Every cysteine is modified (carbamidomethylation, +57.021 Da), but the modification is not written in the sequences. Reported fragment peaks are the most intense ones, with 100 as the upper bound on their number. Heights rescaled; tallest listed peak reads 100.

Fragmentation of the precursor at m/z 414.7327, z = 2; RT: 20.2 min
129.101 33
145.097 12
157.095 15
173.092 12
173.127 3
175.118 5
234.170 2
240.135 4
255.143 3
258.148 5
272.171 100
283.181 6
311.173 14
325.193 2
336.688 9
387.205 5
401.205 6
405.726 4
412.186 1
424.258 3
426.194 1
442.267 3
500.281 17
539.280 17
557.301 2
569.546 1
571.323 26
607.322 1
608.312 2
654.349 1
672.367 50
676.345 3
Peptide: GVTALDPR (confidence 0.99)
Chemical formula: C35H61N11O12
Backbone bonds with an ion: 6 of 7
Protein match: Phosphoribulokinase (LOC101503694, A0A1S2YZN3)
Protein positions: 129-136
Protein's organism: Cicer arietinum
Residues whose order the peaks leave open: G1-V2
Fragment assignments:
175.118,y1
272.171,y2
387.205,y3
500.281,y4
571.323,y5
672.367,y6
336.688,y6^2
157.095,b2
258.148,b3
442.267,b5
557.301,b6
654.349,b7
255.143,y2-NH3
240.135,b3-H2O
311.173,b4-H2O
424.258,b5-H2O
539.280,b6-H2O
129.101,a2
405.726,parent-H2O^2
145.097,TA-CO internal
173.092,TA internal
401.205,TALD internal

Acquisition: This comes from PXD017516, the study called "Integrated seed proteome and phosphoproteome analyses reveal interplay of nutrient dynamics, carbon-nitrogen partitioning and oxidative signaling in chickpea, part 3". In terms of species, the sample is from Cicer arietinum. Phosphoproteome study of chickpea seeds across three sequential developmental phases (nutrient synthesis, accumulation and utilization), spanning the photoheterotrophic developing seed to mature and germinating seeds. TiO2-enriched phosphopeptides from each phase were analysed in triplicate. Digestion of the proteins employed trypsin. Acquired on TripleTOF 6600.